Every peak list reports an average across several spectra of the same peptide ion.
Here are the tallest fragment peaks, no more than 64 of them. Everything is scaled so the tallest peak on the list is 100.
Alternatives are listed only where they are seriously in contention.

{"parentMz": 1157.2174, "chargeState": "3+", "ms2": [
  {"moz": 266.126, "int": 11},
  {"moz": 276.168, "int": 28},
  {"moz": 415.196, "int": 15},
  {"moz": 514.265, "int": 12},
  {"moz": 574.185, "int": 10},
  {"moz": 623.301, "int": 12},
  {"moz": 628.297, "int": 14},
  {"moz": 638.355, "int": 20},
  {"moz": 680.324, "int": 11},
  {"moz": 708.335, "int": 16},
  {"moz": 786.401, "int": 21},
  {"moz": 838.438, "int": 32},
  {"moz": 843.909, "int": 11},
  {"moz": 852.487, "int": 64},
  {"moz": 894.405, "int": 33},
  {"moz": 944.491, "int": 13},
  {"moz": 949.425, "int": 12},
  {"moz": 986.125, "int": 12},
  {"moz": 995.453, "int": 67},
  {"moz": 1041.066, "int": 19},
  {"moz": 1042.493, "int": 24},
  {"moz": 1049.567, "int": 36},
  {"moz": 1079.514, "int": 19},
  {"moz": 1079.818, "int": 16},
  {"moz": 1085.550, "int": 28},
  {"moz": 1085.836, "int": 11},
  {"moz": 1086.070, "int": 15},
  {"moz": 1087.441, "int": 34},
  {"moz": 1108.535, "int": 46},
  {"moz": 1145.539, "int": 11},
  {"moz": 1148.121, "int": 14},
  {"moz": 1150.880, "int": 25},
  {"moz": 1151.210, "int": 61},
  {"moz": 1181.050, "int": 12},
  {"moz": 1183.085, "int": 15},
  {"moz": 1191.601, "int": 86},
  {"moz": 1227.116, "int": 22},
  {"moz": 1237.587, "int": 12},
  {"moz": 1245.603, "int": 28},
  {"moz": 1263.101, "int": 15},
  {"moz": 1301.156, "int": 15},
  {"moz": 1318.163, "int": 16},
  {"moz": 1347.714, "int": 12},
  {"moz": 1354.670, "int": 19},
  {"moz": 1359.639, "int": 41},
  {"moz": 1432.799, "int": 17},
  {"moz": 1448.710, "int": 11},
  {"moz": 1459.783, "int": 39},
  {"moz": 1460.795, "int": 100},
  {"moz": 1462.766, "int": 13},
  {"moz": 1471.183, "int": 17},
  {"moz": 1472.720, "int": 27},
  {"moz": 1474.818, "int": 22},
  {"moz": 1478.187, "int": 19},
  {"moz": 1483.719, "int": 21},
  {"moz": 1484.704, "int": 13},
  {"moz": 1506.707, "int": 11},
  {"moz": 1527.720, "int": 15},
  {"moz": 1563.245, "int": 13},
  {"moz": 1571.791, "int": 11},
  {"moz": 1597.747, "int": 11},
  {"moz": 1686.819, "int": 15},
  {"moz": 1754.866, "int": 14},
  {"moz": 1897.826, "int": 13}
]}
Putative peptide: KTN[Deamidated]LAGLMDGYFHHEASIEGGQHLNVNVM[Oxidation]NR
Reliability: 0.90
Mods: deamidation on N3 and oxidation on M29 | Calculated monoisotopic mass: 3468.6303 Da | Bond coverage: 8 of 30 | Protein: Formate acetyltransferase 1 (pflB, P09373) | Residues: 683-713 | Order taken from the database: K1-N3, G6-D9, G10-F12, H13-E15, A16-I18, G20-R31
Annotated peaks:
| m/z | ion |
|---|---|
| 1042.493 | y28+++ |
| 1079.514 | y19++ |
| 1151.210 | precursor-H2O+++ |
| 1263.101 | y22++ |
| 1354.670 | y12 |
| 1471.183 | y26++ |
| 1483.719 | y13 |
| 1484.704 | y13 isotope |
| 1506.707 | y27++ |
| 1563.245 | y28++ |
| 1754.866 | y16 |

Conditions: Sample: Escherichia coli. Fragmentation technique: HCD.